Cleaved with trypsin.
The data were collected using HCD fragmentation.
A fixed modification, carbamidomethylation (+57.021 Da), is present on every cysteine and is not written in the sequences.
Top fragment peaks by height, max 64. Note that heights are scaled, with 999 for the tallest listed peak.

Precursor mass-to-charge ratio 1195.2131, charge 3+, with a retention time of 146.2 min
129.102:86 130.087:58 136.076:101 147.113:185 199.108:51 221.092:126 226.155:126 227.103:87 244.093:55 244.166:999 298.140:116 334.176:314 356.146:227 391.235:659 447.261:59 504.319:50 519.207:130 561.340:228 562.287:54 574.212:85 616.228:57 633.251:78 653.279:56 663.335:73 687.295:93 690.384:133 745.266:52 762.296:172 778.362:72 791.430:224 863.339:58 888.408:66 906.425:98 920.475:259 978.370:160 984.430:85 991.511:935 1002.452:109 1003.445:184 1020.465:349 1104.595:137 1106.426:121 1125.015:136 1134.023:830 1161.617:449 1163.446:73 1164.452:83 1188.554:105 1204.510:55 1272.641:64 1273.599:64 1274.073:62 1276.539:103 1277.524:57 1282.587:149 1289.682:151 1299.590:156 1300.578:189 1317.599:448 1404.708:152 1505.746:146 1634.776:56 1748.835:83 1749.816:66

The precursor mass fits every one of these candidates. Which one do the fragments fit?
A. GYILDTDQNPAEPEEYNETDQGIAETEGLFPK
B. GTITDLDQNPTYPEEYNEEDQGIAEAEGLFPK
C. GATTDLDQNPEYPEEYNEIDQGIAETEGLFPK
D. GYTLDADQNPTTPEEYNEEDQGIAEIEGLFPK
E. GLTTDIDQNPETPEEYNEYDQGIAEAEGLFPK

Which one? A, GYILDTDQNPAEPEEYNETDQGIAETEGLFPK.

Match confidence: 99%
Ions assigned:
mz,ion
129.102,y1-H2O
130.087,y1-NH3
136.076,Y immonium
147.113,y1
199.108,int(EP-CO)
221.092,b2
226.155,y2-H2O
227.103,int(EP)
244.093,int(DQ)
244.166,y2
298.140,int(PAE)
334.176,b3
356.146,int(EPE)
391.235,y3
447.261,b4
504.319,y4
519.207,int(PEEY)
561.340,y5
562.287,b5
633.251,int(PEEYN)
653.279,int(PAEPEE)
663.335,b6
690.384,y6
762.296,int(PEEYNE)
778.362,b7
791.430,y7
888.408,b8-H2O
906.425,b8
920.475,y8
991.511,y9
1002.452,b9-H2O
1003.445,b9-NH3
1020.465,b9
1104.595,y10
1125.015,y20-H2O^2
1134.023,y20^2
1161.617,y11
1188.554,b11
1272.641,y12-NH3
1274.073,y23-NH3^2
1282.587,y23^2
1289.682,y12
1299.590,b12-H2O
1300.578,b12-NH3
1317.599,b12
1404.708,y13
1505.746,y14
1748.835,y16